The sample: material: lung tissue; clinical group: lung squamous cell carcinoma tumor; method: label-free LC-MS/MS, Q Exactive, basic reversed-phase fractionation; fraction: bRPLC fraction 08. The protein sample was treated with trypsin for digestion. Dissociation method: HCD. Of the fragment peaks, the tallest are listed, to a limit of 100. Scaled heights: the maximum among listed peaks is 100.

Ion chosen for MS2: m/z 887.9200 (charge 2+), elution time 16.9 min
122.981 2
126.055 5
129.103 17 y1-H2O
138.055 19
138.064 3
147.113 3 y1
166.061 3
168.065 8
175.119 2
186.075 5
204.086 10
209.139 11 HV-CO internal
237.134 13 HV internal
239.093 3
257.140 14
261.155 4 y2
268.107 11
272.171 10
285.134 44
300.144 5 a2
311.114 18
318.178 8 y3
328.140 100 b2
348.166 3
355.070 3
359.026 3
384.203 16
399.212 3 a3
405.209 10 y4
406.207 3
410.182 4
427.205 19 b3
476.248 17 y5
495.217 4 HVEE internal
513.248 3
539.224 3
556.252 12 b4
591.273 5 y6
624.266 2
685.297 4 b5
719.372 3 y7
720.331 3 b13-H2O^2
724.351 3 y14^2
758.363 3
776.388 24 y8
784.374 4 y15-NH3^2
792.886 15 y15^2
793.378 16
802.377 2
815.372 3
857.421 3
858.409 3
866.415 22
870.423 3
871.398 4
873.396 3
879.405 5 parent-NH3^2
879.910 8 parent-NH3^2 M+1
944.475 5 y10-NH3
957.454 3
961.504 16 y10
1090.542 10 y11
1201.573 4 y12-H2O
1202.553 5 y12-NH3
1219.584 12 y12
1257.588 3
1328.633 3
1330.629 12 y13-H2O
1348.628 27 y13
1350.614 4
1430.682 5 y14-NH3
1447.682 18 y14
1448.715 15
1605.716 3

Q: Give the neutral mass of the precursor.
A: A neutral mass of 1773.825 Da follows from (m/z − 1.00728) × 2.

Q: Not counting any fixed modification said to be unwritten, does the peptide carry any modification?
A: Yes, namely carbamylation on the N-terminus.

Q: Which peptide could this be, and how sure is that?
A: [Carbamyl]-FHVEEEGKGKDASGNK
Reliability: almost certain
Also possible: none found